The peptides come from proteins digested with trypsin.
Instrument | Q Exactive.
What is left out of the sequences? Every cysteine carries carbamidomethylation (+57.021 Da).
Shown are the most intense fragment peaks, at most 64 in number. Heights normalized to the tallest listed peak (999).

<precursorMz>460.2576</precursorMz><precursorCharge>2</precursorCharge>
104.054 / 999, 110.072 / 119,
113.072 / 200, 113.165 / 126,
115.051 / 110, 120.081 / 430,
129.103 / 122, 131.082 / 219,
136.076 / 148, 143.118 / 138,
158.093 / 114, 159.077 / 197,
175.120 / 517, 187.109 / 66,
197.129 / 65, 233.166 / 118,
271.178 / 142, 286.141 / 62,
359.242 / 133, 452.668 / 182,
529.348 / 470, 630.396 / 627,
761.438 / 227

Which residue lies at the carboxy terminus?
R, arginine.

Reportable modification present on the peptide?
Negative.

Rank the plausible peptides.
GTMTGLALR
ID confidence: very high
Runners-up: none close

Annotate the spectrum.
175.12	y1+ +R
359.24	y3+ +AL
529.35	y5+ +GL
630.40	y6+ +T
761.44	y7+ +M
159.08	b2+ +GT
158.09	y1-NH3+
271.18	y2-NH3+
131.08	a2+
104.05	immonium M

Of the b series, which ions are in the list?
b2.

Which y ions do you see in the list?
y1, y3, y5, y6 and y7.